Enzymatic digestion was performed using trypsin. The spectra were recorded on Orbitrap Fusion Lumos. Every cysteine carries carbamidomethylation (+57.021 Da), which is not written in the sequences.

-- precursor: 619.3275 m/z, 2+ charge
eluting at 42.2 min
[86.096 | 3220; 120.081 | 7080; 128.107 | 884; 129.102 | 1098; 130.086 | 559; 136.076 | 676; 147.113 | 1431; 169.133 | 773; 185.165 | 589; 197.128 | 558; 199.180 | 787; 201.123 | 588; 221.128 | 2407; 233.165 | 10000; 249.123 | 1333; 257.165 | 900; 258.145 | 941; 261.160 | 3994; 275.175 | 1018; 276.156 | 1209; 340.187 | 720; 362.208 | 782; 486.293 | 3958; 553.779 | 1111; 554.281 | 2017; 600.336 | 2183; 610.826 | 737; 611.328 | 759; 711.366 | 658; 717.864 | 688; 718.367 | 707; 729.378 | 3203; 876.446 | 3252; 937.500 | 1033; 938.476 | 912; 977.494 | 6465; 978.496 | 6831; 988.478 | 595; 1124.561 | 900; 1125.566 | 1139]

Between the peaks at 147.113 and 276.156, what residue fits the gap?
With a residue mass of 129.043, glutamate (E) matches the gap of 129.043.

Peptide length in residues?
Length: 10 residues.

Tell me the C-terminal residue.
Lysine, K.

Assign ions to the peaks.
y1	147.113
y2	276.156
y4	486.293
y5	600.336
y6	729.378
y7	876.446
y8	977.494
y9	1124.561
b2	261.160
b3	362.208
y1-H2O	129.102
y1-NH3	130.086
y2-H2O	258.145
y6-H2O	711.366
y9-H2O++	553.779
a2	233.165
internal-FT-CO	221.128
internal-FT	249.123
internal-PIE	340.187
imm. L/I	86.096
imm. F	120.081
y8 iso1	978.496
y9 iso1	1125.566

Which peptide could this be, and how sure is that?
- LFTFENPIEK 0.99

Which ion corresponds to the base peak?
At m/z 233.165: a2, corresponding to the first 2 residues (LF), charge 1+, minus CO.